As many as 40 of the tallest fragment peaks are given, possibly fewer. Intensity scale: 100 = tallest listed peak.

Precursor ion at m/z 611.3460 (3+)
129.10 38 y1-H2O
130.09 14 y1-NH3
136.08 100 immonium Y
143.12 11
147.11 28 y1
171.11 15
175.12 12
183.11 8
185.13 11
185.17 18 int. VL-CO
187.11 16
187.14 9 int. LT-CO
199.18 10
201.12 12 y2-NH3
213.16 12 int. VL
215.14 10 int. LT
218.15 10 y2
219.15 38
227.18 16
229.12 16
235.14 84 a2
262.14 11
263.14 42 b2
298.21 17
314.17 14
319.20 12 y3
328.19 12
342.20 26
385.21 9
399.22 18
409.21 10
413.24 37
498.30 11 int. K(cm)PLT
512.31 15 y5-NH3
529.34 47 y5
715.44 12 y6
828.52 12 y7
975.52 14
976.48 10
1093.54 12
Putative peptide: YVVLTGNQELK(cm)PLTAK, 40%
Measured neutral mass: 1831.016 Da

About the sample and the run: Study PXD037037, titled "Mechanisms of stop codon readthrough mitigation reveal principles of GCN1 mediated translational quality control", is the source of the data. The study covers Caenorhabditis elegans and Homo sapiens. Proteins were proteolysed with trypsin. Mass spectrometer Q Exactive HF, fragmentation HCD.